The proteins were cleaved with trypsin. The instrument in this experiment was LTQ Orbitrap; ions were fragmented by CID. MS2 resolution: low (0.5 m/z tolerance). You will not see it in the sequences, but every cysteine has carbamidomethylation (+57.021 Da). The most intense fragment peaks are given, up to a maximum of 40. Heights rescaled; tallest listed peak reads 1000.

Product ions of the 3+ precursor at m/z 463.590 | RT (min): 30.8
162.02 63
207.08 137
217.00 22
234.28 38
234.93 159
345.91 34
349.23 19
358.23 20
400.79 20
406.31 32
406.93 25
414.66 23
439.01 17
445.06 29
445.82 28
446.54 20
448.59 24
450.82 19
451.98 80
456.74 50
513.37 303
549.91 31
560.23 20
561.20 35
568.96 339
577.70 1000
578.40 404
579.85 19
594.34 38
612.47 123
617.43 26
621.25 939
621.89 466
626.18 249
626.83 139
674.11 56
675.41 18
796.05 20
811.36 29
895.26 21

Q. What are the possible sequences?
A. FSELTHLDVISK
Posterior probability: 0.99

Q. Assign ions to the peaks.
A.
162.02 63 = unknown
207.08 137 = a2+
217.00 22 = unknown
234.28 38 = unknown
234.93 159 = b2+
345.91 34 = unknown
349.23 19 = unknown
358.23 20 = b6++
400.79 20 = unknown
406.31 32 = unknown
406.93 25 = unknown
414.66 23 = unknown
439.01 17 = unknown
445.06 29 = unknown
445.82 28 = unknown
446.54 20 = unknown
448.59 24 = unknown
450.82 19 = unknown
451.98 80 = unknown
456.74 50 = y8++
513.37 303 = y9++
549.91 31 = unknown
560.23 20 = unknown
561.20 35 = y5+
568.96 339 = unknown
577.70 1000 = y10++
578.40 404 = unknown
579.85 19 = unknown
594.34 38 = unknown
612.47 123 = unknown
617.43 26 = unknown
621.25 939 = y11++
621.89 466 = b11++
626.18 249 = unknown
626.83 139 = unknown
674.11 56 = y6+
675.41 18 = unknown
796.05 20 = unknown
811.36 29 = y7+
895.26 21 = unknown

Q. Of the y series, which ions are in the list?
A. y5, y6, y7, y8, y9, y10 and y11.

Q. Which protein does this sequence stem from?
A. Uridylate kinase (pyrH, A0A2T5IKA7), residues 182 to 193.